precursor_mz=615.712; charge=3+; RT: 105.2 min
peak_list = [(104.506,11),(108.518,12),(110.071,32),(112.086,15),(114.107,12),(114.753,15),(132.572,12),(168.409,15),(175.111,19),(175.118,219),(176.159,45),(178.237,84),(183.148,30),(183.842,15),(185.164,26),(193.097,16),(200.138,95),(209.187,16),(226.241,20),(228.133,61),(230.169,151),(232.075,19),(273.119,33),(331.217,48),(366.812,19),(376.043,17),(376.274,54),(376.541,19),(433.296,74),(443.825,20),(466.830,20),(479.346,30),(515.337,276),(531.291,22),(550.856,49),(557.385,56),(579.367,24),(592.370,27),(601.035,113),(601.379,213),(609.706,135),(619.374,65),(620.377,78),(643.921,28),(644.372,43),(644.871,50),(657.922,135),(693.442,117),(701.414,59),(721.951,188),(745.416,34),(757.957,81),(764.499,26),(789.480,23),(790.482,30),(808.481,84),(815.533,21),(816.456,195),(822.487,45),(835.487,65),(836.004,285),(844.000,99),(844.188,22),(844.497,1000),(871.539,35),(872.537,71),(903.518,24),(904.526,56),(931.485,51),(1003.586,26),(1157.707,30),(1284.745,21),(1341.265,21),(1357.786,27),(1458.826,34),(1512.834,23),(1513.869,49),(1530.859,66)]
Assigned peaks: [(112.086, "R-NH3 immonium"), (175.118, "y1"), (230.169, "cleaved tag"), (273.119, "y2-NH3"), (331.217, "b1"), (515.337, "b5^2"), (531.291, "y5"), (550.856, "b6^2"), (557.385, "b3"), (592.370, "b7-H2O^2"), (601.379, "b7^2"), (609.706, "parent-H2O^3"), (644.372, "y6"), (644.871, "y10^2"), (657.922, "b8^2"), (693.442, "b9^2"), (701.414, "y11^2"), (721.951, "b10^2"), (745.416, "y7"), (757.957, "y12^2"), (816.456, "y8"), (836.004, "b12^2"), (931.485, "y9")]
Assignment: (tmt)-TILK(tmt)DATLAGLDR (high)
Elemental formula: C76[13C]8H147N19[15N]2O24; Calculated mass: 1844.1137 Da; Intensity explained: 45%; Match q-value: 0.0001; Protein match: enoyl-CoA hydratase (HADHA, A0ABI7XMS2); Measured neutral mass: 1844.114 Da; Order not fixed by the main ion series: L11-D12

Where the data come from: Sample from Felis catus. Experimental condition: material: kidney medulla. Cleaved with trypsin. Instrument | Orbitrap Fusion Lumos.